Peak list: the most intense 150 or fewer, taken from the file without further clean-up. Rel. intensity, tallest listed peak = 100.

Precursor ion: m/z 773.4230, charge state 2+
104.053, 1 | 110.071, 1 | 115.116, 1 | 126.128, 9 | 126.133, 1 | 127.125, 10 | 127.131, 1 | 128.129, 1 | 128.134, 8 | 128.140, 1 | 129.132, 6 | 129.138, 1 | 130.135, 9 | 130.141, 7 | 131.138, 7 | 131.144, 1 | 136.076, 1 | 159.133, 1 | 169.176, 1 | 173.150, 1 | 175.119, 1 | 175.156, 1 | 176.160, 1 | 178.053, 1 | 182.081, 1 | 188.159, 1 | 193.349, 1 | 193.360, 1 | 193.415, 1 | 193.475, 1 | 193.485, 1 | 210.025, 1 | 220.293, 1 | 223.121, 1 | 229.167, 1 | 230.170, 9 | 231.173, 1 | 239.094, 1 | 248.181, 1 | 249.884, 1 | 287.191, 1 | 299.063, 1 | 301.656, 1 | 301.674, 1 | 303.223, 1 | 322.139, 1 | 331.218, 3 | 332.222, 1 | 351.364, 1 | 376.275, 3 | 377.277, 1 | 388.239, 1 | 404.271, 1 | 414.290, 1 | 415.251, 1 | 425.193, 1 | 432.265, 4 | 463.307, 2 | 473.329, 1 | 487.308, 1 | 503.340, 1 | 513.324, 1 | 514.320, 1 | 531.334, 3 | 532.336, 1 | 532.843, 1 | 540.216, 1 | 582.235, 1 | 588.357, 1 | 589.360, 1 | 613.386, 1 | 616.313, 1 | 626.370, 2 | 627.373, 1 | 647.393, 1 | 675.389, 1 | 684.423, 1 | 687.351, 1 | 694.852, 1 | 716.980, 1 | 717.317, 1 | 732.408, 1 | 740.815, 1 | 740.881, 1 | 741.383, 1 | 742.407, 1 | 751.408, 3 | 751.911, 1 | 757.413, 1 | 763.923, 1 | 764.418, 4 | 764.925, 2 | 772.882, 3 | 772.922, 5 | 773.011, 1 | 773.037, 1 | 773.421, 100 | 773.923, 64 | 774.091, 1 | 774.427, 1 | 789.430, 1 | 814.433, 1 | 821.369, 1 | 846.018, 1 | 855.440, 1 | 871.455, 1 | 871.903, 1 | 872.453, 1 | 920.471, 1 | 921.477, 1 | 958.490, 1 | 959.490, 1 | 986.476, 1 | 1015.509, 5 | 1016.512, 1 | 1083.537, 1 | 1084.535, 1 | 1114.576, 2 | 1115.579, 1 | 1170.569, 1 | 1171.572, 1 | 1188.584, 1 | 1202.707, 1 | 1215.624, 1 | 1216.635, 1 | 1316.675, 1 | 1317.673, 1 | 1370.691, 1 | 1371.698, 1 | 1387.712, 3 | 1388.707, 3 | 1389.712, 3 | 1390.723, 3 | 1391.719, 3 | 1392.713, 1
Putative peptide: (tmt)-TTVGSGGMYSK(tmt) (confident)
PTMs: a TMT 6/10/11-plex tag on the N-terminus and a TMT 6/10/11-plex tag on K11; Calculated monoisotopic mass: 1544.8274 Da; Precursor mass error: +2.6 ppm; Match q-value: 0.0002; Measured neutral mass: 1544.831 Da; Stretches of unproven order: none
Labelled peaks: 376.275 -> y1; 463.307 -> y2; 626.370 -> y3; 757.413 -> y4; 814.433 -> y5; 871.455 -> y6; 958.490 -> y7; 1015.509 -> y8; 1114.576 -> y9; 1215.624 -> y10; 331.218 -> b1; 432.265 -> b2; 531.334 -> b3; 588.357 -> b4; 675.389 -> b5; 732.408 -> b6; 789.430 -> b7; 920.471 -> b8; 1083.537 -> b9; 1170.569 -> b10; 513.324 -> b3-18; 303.223 -> a1; 404.271 -> a2; 503.340 -> a3; 647.393 -> a5; 764.418 -> precursor-18^2; 773.421 -> precursor^2; 104.053 -> imm. M; 136.076 -> imm. Y; 230.170 -> whole tag; 126.128 -> tag reporter; 126.133 -> tag reporter; 127.125 -> tag reporter; 127.131 -> tag reporter; 128.129 -> tag reporter; 128.134 -> tag reporter; 128.140 -> tag reporter; 129.132 -> tag reporter; 129.138 -> tag reporter; 130.135 -> tag reporter; 130.141 -> tag reporter; 131.138 -> tag reporter; 131.144 -> tag reporter; 231.173 -> whole tag iso1; 332.222 -> b1 iso1; 377.277 -> y1 iso1; 532.336 -> b3 iso1; 589.360 -> b4 iso1; 627.373 -> y3 iso1; 764.925 -> precursor-18^2 iso1; 773.923 -> precursor^2 iso1; 774.427 -> precursor^2 iso2; 872.453 -> y6 iso1; 921.477 -> b8 iso1; 959.490 -> y7 iso1; 1016.512 -> y8 iso1; 1084.535 -> b9 iso1; 1115.579 -> y9 iso1; 1171.572 -> b10 iso1; 1216.635 -> y10 iso1

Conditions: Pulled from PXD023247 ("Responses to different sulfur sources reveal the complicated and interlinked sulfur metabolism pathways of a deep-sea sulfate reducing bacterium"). The origin of the sample is Oceanidesulfovibrio marinus. The sample: run type: fraction series; strain: CS1; material: cells. The protease used was trypsin. The mass spectrometer used was Q Exactive Plus, with HCD as the fragmentation method.